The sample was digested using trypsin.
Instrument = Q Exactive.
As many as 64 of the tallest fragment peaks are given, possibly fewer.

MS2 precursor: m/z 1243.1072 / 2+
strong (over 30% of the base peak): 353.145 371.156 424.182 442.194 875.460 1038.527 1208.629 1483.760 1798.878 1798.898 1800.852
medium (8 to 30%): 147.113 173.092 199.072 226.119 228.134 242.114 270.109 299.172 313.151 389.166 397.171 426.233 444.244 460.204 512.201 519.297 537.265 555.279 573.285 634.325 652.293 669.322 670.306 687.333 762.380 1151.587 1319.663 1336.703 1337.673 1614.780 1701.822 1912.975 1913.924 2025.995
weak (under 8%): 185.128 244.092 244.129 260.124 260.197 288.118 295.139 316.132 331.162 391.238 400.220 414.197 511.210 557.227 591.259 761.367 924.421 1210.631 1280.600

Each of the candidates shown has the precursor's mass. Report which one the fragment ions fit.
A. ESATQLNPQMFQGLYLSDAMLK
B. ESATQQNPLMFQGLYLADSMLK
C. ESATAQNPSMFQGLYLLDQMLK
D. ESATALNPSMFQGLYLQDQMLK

Which one? D, ESATALNPSMFQGLYLQDQMLK.

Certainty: 99%
Assigned peaks:
m/z 147.11: y_1
m/z 173.09: int. AT
m/z 185.13: int. AL
m/z 199.07: b_2-H2O
m/z 226.12: int. ATA-H2O
m/z 228.13: int. LN
m/z 244.09: int. QD
m/z 244.13: int. ATA
m/z 260.12: a_3
m/z 260.20: y_2
m/z 270.11: b_3-H2O
m/z 288.12: b_3
m/z 299.17: int. ALN
m/z 316.13: int. PSM
m/z 331.16: int. SATA
m/z 371.16: b_4-H2O
m/z 389.17: b_4
m/z 391.24: y_3
m/z 400.22: int. TALN
m/z 442.19: b_5-H2O
m/z 460.20: b_5
m/z 519.30: y_4
m/z 555.28: b_6-H2O
m/z 573.29: b_6
m/z 591.26: int. PSMFQ
m/z 634.33: y_5
m/z 669.32: b_7-H2O
m/z 670.31: b_7-NH3
m/z 687.33: b_7
m/z 762.38: y_6
m/z 875.46: y_7
m/z 1038.53: y_8
m/z 1208.63: y_10
m/z 1319.66: y_11-NH3
m/z 1336.70: y_11
m/z 1483.76: y_12
m/z 1614.78: y_13
m/z 1701.82: y_14
m/z 1798.88: y_15
m/z 2026.00: y_17